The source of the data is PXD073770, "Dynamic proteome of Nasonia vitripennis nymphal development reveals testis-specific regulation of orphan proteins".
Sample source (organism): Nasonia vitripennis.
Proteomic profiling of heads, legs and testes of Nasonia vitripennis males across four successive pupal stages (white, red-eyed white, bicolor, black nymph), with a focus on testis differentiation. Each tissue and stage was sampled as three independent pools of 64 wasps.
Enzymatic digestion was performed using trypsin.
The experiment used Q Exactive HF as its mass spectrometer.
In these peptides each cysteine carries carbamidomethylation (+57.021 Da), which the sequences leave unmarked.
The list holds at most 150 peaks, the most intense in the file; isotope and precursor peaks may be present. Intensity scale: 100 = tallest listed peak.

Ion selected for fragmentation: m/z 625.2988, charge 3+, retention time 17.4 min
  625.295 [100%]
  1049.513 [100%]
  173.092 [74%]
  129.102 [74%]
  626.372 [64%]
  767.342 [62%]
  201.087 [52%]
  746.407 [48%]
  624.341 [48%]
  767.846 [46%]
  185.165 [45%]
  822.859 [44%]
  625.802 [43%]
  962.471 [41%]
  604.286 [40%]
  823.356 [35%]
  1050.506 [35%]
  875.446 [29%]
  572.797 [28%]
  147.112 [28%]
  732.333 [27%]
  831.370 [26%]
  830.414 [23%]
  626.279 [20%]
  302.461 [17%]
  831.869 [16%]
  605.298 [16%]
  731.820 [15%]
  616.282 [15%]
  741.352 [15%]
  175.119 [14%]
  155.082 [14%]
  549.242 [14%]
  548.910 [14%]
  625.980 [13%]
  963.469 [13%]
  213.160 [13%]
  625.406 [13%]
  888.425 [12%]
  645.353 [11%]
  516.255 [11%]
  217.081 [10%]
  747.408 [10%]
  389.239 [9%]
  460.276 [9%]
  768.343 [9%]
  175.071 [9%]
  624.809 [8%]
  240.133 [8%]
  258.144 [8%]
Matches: {"VLQAGENHHFHPTCAR": 0.90}
Precursor mass error: -3.0 ppm | Matched intensity: 27% | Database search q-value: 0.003 | Precursor neutral mass: 1872.875 Da | Residues the ladder does not order: V1-L2, G5-H9, P12-A15
Peak assignments: 175.119 = y1+, 185.165 = a2+, 213.160 = b2+, 604.286 = y5+, 731.820 = y12++, 741.352 = y6+, 767.342 = y13++, 767.846 = y13++ isotope, 768.343 = y13++ 2nd isotope, 822.859 = y14-NH3++, 823.356 = y14-NH3++ isotope, 831.370 = y14++, 831.869 = y14++ isotope, 888.425 = y7+